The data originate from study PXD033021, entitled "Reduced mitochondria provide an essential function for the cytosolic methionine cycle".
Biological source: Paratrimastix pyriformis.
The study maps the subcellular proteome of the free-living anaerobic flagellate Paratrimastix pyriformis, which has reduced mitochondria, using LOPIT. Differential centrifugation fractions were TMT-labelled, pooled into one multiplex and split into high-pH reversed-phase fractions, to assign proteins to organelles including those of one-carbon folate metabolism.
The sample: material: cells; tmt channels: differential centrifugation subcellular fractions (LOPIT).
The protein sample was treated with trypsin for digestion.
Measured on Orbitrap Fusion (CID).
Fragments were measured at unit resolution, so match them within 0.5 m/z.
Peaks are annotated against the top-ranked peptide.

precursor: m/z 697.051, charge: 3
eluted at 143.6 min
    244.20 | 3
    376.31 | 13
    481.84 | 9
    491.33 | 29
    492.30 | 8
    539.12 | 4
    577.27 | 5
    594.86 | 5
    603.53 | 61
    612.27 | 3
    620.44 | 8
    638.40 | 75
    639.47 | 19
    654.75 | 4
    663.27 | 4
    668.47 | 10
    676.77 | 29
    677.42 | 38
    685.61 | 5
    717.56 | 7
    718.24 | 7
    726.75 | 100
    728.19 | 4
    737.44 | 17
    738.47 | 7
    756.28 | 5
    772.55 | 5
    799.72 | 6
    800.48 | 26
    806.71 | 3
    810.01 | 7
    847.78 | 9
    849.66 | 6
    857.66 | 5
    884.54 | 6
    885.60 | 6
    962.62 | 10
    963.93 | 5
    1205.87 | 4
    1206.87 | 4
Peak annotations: 376.31 y1 +K(tmt); 491.33 y2 +D; 638.40 y3 +F; 737.44 y4 +V; 884.54 y5 +F; 577.27 b3 +(tmt)-TVF; 962.62 b7; 481.84 b7++; 539.12 b8++ +N; 603.53 b9++ +E; 676.77 b10++ +F; 726.75 b11++ +V; 857.66 b13++ +FD; 620.44 y3-H2O; 492.30 y2 isotope; 639.47 y3 isotope; 738.47 y4 isotope
Peptide call: (tmt)-TVFSANINEFVFDK(tmt), 0.99
PTMs: a TMT 6/10/11-plex tag on the N-terminus and a TMT 6/10/11-plex tag on K14
Molecular formula: C92[13C]8H151N19[15N]2O27
Explained intensity: 70%
Backbone bonds with an ion: 8 of 13
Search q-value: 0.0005
Measured neutral mass: 2088.131 Da
Order not fixed by the main ion series: T1-F3, S4-I7